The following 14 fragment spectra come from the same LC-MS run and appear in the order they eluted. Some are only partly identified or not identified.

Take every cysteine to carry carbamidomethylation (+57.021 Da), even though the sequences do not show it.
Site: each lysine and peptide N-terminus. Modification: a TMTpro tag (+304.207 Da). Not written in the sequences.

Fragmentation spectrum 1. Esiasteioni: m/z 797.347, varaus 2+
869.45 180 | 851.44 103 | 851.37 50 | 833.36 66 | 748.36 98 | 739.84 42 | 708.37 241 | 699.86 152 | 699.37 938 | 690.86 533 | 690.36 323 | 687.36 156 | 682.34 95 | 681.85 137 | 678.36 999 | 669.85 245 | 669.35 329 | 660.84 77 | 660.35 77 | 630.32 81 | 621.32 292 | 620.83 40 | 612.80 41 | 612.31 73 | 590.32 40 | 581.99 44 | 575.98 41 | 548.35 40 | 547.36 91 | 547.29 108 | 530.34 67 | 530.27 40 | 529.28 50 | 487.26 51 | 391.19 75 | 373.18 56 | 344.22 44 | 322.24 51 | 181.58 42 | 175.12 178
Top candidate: SRS(ph)HDRS(ph)ER
Conf.: weak, 55%
Lower-ranked matches: S(ph)RSHDRS(ph)ER - very weak, 25%; S(ph)RS(ph)HDRSER - very weak, 10%
Taxon: Homo sapiens
Fragment assignments (top candidate): y1 = 175.12; y3-H3PO4 = 373.18; y6-H3PO4++ = 391.19; y4-H3PO4 = 529.28; b2-H2O = 530.34; b2 = 548.35; a3 = 687.36; precursor-H3PO4++ = 748.36; b5-H3PO4 = 869.45

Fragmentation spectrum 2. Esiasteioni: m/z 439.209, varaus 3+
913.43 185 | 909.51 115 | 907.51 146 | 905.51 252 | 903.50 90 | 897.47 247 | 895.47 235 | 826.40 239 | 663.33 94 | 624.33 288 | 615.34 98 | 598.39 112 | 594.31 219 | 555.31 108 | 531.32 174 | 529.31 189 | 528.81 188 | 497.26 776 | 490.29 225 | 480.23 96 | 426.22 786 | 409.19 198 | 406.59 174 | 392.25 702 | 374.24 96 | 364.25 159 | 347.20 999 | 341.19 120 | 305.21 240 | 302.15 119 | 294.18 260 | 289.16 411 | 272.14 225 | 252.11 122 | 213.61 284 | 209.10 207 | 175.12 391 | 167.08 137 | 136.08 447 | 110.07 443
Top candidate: SYS(ph)PAHNR
Conf.: very strong, 99%
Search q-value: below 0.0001 | Taxon: Homo sapiens
Fragment assignments: imm(H) = 110.07; imm(Y) = 136.08; y1 = 175.12; AH internal = 209.10; y3++ = 213.61; HN internal = 252.11; y2-NH3 = 272.14; y2 = 289.16; intact tag = 305.21; a1 = 364.25; b1 = 392.25; y3-NH3 = 409.19; y3 = 426.22; y4-NH3 = 480.23; y4 = 497.26; b2 = 555.31; y5 = 594.31; b3-H3PO4 = 624.33; y6-H3PO4 = 663.33; y7-H3PO4 = 826.40

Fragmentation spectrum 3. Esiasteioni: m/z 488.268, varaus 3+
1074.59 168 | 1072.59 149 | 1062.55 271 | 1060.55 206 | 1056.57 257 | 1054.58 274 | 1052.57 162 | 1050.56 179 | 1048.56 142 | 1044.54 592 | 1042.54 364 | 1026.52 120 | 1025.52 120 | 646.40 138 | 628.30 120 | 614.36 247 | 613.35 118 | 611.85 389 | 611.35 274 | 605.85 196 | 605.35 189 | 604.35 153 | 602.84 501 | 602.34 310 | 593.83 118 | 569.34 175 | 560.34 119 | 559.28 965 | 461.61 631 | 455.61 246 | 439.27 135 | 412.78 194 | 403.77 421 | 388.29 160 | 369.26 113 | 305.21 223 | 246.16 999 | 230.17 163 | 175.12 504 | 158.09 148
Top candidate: KS(ph)PSEAR
Conf.: very strong, 99%
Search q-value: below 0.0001 | Taxon: Homo sapiens
Fragment assignments: y1-NH3 = 158.09; y1 = 175.12; y2 = 246.16; intact tag = 305.21; b1++ = 369.26; b2-H3PO4++ = 403.77; precursor-H3PO4+++ = 455.61; y5 = 559.28; b5-H3PO4++ = 560.34; y6-H3PO4 = 628.30

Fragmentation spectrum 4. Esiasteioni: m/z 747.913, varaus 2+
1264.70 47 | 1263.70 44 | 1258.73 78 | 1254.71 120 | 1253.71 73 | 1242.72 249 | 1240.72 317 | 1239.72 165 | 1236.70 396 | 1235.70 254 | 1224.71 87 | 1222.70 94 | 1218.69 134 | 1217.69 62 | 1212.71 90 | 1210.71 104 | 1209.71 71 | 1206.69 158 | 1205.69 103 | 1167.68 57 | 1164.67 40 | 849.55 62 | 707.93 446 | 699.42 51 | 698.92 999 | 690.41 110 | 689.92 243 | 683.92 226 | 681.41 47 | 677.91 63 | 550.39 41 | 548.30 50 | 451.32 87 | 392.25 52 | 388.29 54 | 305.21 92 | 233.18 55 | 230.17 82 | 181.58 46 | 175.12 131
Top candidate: SSS(ph)LKER
Conf.: weak, 50%
Lower-ranked matches: SS(ph)SLKER - weak, 40%
Taxon: Homo sapiens
Fragment assignments (top candidate): y1 = 175.12; intact tag = 305.21; b1 = 392.25; b3-H3PO4 = 548.30; precursor-H3PO4++ = 698.92; y4 = 849.55; b6-H3PO4 = 1222.70

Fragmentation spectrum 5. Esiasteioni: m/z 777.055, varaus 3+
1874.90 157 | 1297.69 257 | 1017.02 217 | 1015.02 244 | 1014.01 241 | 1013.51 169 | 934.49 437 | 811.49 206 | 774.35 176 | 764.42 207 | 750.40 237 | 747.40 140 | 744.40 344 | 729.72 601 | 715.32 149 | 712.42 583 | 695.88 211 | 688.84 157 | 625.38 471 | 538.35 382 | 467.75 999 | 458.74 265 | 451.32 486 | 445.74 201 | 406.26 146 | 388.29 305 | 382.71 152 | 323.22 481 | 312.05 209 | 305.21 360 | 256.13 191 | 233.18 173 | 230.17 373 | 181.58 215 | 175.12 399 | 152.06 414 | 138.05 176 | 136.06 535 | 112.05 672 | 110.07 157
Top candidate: TSRDTS(ph)PSSGSAVSSSK
Conf.: strong, 90%
Lower-ranked matches: TSRDT(ph)SPSSGSAVSSSK - very weak, 5%
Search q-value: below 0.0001 | Taxon: Homo sapiens
Fragment assignments (top candidate): intact tag = 305.21; b4++ = 382.71; b1 = 406.26; y1 = 451.32; b6-H3PO4++ = 467.75; y2 = 538.35; y3 = 625.38; y4 = 712.42; b11-H2O++ = 715.32; precursor-H3PO4+++ = 744.40; b4-NH3 = 747.40; b4 = 764.42; y5 = 811.49; b6-H3PO4 = 934.49; y11 = 1297.69

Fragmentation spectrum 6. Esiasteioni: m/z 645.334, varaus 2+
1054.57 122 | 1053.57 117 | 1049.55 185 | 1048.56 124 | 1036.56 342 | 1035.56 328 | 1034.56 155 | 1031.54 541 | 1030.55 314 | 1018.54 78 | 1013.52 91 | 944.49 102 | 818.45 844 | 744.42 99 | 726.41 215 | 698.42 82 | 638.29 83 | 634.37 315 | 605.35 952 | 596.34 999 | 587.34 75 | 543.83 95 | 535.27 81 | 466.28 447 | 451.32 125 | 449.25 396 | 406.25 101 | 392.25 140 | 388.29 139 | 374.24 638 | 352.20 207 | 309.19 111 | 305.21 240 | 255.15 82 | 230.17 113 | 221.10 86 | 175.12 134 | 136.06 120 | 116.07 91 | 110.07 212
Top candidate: S(ph)PSPAPPPR
Conf.: very strong, 99%
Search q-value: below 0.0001 | Taxon: Homo sapiens
Fragment assignments: y1 = 175.12; y2-NH3 = 255.15; intact tag = 305.21; y3-NH3 = 352.20; y4-NH3 = 449.25; y4 = 466.28; precursor-H3PO4++ = 596.34; y6 = 634.37; b3-H2O = 638.29; b5-H3PO4 = 726.41; y8 = 818.45

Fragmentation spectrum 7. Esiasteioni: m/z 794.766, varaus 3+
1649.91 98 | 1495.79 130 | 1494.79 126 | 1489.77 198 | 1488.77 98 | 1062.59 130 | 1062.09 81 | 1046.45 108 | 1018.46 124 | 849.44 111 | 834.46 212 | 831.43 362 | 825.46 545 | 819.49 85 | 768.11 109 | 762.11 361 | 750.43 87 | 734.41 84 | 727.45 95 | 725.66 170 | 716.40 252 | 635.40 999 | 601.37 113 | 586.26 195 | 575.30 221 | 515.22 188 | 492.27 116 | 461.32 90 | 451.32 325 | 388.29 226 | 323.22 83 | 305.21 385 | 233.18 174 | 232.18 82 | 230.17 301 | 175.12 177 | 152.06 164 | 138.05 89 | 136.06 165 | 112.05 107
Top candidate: RAS(ph)DDGKLTDPSK
Conf.: weak, 55%
Lower-ranked matches: RASDDGKLT(ph)DPSK - weak, 45%
Taxon: Homo sapiens
Fragment assignments (top candidate): intact tag = 305.21; y1 = 451.32; b1 = 461.32; b3-H3PO4 = 601.37; y3 = 635.40; b4-H3PO4 = 716.40; y8++ = 727.45; y4 = 750.43; precursor-H3PO4+++ = 762.11; b10-H3PO4++ = 825.46; b5-H3PO4 = 831.43; b10-H3PO4 = 1649.91

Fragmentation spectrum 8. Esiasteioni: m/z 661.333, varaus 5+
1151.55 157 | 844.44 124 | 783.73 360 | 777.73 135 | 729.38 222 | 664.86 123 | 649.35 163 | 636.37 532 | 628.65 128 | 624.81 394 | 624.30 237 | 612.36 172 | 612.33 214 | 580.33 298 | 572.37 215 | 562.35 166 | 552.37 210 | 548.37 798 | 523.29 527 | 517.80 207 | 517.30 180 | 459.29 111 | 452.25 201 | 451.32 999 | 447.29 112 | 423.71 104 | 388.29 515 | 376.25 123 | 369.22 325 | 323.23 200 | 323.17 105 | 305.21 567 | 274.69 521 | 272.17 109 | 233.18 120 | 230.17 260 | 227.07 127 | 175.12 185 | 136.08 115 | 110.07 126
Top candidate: AASDSCKEPVANSRES(ph)S(ph)PLPK
Conf.: weak, 40%
Lower-ranked matches: AASDSCKEPVANS(ph)RESS(ph)PLPK - weak, 40%; AASDSCKEPVANS(ph)RES(ph)SPLPK - very weak, 10%
Taxon: Homo sapiens
Fragment assignments (top candidate): y2++ = 274.69; intact tag = 305.21; b1 = 376.25; b2 = 447.29; y1 = 451.32; y2 = 548.37; b4 = 649.35; b7++ = 664.86; b8++ = 729.38

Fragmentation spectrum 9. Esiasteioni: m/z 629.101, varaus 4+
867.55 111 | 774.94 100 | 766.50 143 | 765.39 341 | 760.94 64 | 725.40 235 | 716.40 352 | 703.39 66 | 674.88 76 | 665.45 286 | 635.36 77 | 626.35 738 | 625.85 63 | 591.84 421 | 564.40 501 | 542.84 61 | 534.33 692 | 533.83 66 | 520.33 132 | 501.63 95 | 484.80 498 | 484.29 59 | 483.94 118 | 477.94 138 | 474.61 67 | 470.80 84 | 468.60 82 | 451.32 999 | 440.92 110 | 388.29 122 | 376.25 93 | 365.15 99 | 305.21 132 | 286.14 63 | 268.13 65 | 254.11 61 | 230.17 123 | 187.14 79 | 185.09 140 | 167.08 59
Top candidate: ACKVDS(ph)PTVTTTLK
Conf.: weak, 60%
Lower-ranked matches: ACKVDSPT(ph)VTTTLK - weak, 40%
Taxon: Homo sapiens
Fragment assignments (top candidate): intact tag = 305.21; b1 = 376.25; y1 = 451.32; b3++ = 484.80; b4++ = 534.33; y2 = 564.40; b5++ = 591.84; b6-H3PO4++ = 626.35; y3 = 665.45; b7-H3PO4++ = 674.88; b8-H3PO4++ = 725.40; b8-H2O++ = 765.39; y4 = 766.50; b9-H3PO4++ = 774.94; y5 = 867.55

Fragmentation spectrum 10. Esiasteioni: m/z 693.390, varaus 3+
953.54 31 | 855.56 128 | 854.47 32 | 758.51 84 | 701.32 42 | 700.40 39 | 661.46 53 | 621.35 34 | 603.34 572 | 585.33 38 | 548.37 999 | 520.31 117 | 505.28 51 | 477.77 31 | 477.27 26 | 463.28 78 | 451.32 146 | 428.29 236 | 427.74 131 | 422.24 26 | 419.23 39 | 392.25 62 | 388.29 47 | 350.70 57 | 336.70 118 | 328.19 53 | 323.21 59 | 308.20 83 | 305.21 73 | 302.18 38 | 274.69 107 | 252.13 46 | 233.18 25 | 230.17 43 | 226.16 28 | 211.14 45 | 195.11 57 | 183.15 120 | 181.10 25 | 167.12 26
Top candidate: SQT(ph)PPGVATPPIPK
Conf.: very strong, 99%
Taxon: Homo sapiens
Fragment assignments: PP-CO internal = 167.12; PI-CO internal = 183.15; PP internal = 195.11; PI internal = 211.14; PPG internal = 252.13; y2++ = 274.69; intact tag = 305.21; PPI internal = 308.20; b1 = 392.25; PPGVA internal = 422.24; y5++ = 428.29; y1 = 451.32; b2 = 520.31; y2 = 548.37; b3-H3PO4 = 603.34; y3 = 661.46; b4-H3PO4 = 700.40; b3 = 701.32; y4 = 758.51; b6-H3PO4 = 854.47; y5 = 855.56; b7-H3PO4 = 953.54

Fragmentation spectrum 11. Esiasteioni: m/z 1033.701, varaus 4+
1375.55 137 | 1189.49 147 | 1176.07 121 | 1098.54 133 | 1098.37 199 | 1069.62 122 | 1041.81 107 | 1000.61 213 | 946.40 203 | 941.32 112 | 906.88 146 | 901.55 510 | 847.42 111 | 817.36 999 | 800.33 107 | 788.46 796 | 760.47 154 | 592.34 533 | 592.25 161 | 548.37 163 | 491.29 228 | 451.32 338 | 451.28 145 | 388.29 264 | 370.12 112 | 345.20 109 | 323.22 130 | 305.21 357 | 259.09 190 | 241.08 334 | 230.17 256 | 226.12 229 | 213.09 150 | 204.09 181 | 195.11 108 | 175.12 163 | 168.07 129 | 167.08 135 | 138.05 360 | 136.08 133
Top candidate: WTPVIVSNS(ph)VVSEEEEEEAEEGENEEPQCQER
Conf.: weak, 40%
Lower-ranked matches: WTPVIVS(ph)NSVVSEEEEEEAEEGENEEPQCQER - very weak, 30%; WTPVIVSNSVVS(ph)EEEEEEAEEGENEEPQCQER - very weak, 20%
Taxon: Homo sapiens
Fragment assignments (top candidate): y1 = 175.12; PQ internal = 226.12; EE-H2O internal = 241.08; EE internal = 259.09; intact tag = 305.21; b1 = 491.29; y4 = 592.25; b2 = 592.34; a4 = 760.47; b4 = 788.46; y6-NH3 = 800.33; y6 = 817.36; b5 = 901.55; y7 = 946.40; b6 = 1000.61; y9 = 1189.49; y11 = 1375.55

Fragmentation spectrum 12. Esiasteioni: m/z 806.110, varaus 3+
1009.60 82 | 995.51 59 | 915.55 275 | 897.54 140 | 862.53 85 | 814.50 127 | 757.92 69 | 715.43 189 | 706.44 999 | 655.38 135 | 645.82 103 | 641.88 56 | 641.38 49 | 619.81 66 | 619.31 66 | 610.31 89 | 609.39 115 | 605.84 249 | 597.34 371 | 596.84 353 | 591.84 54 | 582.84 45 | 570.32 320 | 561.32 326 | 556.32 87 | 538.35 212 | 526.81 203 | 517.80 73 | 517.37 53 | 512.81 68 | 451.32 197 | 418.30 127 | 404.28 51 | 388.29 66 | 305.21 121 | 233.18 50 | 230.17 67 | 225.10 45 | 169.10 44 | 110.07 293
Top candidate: ILS(ph)DVTHSAVFGVPASK
Conf.: very strong, 99%
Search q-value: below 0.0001 | Taxon: Homo sapiens
Fragment assignments: imm(H) = 110.07; PA internal = 169.10; HS internal = 225.10; intact tag = 305.21; b1 = 418.30; y1 = 451.32; b7-H3PO4++ = 526.81; y2 = 538.35; b8-H3PO4++ = 570.32; b9-H3PO4++ = 605.84; y3 = 609.39; b8-H2O++ = 610.31; b8++ = 619.31; b8++ iso1 = 619.81; b9-H2O++ = 645.82; b10-H3PO4++ = 655.38; y4 = 706.44; b4-H3PO4 = 715.43; b5-H3PO4 = 814.50; y6 = 862.53; b6-H3PO4 = 915.55; b6-H2O = 995.51; y7 = 1009.60

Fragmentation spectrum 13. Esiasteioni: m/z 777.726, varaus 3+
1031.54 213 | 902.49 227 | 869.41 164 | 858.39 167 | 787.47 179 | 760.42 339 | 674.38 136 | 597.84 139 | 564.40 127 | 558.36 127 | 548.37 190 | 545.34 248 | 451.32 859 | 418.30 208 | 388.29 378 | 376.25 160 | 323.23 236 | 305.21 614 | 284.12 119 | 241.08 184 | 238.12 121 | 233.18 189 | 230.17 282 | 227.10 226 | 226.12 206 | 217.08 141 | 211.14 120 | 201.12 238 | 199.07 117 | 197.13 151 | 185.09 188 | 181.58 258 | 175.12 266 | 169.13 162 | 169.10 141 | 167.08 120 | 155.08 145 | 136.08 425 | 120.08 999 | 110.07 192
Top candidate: AS(ph)LSDLTDLEDIEGLTVR
Conf.: moderate, 75%
Lower-ranked matches: ASLS(ph)DLTDLEDIEGLTVR - very weak, 20%
Taxon: Homo sapiens
Fragment assignments (top candidate): y1 = 175.12; intact tag = 305.21; b1 = 376.25; y5 = 545.34; b3-H3PO4 = 558.36; y6 = 674.38; b5-H3PO4 = 760.42; y7 = 787.47; b5 = 858.39; y8 = 902.49; y9 = 1031.54

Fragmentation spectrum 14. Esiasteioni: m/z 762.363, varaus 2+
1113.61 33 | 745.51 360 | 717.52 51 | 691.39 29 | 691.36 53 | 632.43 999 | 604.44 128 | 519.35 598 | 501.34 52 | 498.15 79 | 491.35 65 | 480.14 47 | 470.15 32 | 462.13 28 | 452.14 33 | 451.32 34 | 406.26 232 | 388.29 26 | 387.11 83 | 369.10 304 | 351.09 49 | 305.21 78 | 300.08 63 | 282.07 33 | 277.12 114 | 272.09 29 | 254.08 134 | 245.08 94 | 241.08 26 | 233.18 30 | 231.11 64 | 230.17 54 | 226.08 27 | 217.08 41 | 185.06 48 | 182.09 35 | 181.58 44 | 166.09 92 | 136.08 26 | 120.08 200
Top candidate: TLLLSS(ph)DDEF
Conf.: moderate, 75%
Lower-ranked matches: TLLLS(ph)SDDEF - very weak, 25%
Taxon: Homo sapiens
Fragment assignments (top candidate): imm(F) = 120.08; y1 = 166.09; DE-CO internal = 217.08; DE internal = 245.08; y2-H2O = 277.12; intact tag = 305.21; b1 = 406.26; a2 = 491.35; b2-H2O = 501.34; b2 = 519.35; a3 = 604.44; b3 = 632.43; a4 = 717.52; b4 = 745.51

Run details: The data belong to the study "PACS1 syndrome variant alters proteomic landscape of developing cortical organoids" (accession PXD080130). The sample was sourced from Homo sapiens. Organoids were sonicated and digested with trypsin on S-Traps, then labelled in five TMTpro 16-plexes with a pooled reference channel. Peptides were split for high-pH reverse-phase fractionation (8 fractions) and Fe-NTA phosphopeptide enrichment (5 fractions), then analysed on an Orbitrap Fusion Lumos. The protease used was trypsin. Recorded with HCD fragmentation (instrument: Orbitrap Fusion Lumos).